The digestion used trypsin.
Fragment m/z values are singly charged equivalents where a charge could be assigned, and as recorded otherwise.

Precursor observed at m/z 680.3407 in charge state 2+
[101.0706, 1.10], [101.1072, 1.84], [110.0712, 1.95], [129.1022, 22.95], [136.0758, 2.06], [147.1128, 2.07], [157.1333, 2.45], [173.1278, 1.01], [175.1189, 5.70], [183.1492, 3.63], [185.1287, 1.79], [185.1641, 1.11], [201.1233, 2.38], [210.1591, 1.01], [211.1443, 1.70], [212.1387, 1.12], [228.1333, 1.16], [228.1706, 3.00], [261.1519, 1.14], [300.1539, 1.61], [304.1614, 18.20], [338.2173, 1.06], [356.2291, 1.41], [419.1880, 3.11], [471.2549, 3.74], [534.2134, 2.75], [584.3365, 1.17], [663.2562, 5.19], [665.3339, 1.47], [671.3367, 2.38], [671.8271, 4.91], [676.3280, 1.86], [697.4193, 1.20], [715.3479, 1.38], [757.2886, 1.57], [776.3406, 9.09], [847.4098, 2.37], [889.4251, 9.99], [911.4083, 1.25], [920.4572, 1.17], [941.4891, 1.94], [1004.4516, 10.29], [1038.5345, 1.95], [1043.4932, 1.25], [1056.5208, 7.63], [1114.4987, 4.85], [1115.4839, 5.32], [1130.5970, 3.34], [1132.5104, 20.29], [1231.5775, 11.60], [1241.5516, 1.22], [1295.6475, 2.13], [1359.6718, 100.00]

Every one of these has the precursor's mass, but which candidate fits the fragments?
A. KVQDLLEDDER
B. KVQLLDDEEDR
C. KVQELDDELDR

Answer A: KVQDLLEDDER.

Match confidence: 0.99
Peak assignments:
y1 +R: 175.1189
y2 +E: 304.1614
y3 +D: 419.1880
y4 +D: 534.2134
y5 +E: 663.2562
y6 +L: 776.3406
y7 +L: 889.4251
y8 +D: 1004.4516
y9 +Q: 1132.5104
y10 +V: 1231.5775
b2 +KV: 228.1706
b3 +Q: 356.2291
b4 +D: 471.2549
b5 +L: 584.3365
b6 +L: 697.4193
b8 +ED: 941.4891
b9 +D: 1056.5208
y9-H2O: 1114.4987
y9-NH3: 1115.4839
b2-H2O: 210.1591
b2-NH3: 211.1443
b3-H2O: 338.2173
a1: 101.1072
parent-H2O(2+): 671.3367
parent-NH3(2+): 671.8271
parent: 1359.6718
internal-VQ: 228.1333
imm(Q): 101.0706